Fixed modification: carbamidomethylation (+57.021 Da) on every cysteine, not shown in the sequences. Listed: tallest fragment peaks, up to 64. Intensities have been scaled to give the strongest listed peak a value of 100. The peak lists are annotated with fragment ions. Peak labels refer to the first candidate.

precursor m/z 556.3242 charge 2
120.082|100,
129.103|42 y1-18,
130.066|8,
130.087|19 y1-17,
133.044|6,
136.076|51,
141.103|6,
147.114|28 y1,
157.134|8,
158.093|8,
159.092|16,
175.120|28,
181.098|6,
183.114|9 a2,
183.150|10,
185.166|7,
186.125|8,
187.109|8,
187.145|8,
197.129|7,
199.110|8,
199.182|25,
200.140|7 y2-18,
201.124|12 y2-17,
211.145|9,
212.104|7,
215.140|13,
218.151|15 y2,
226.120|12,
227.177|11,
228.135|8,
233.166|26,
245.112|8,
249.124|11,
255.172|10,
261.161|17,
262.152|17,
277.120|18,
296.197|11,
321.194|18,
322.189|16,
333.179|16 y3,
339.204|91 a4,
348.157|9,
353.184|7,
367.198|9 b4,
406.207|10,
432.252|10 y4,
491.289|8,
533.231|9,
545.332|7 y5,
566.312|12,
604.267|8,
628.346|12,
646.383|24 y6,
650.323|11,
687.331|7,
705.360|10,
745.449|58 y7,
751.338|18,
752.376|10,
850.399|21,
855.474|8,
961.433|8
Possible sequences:
1) LD[Dehydrated]GVVTLVDAK (85%)
Mods: dehydration on D2; Intensity explained: 33%; Cleavages seen: 7 of 10; Neutral mass: 1110.634 Da; Order not shown by the fragments: L1-V4

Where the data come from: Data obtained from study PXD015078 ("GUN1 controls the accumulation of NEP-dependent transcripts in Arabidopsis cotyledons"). Material from Arabidopsis thaliana was analysed. Conditions of this sample: strain: Col-0; genotype: wild type; material: seedlings (cotyledons); treatment: none (no lincomycin); time: 6 days after sowing; extract: soluble protein fraction. Proteolysis: trypsin. The peptides were measured on Q Exactive.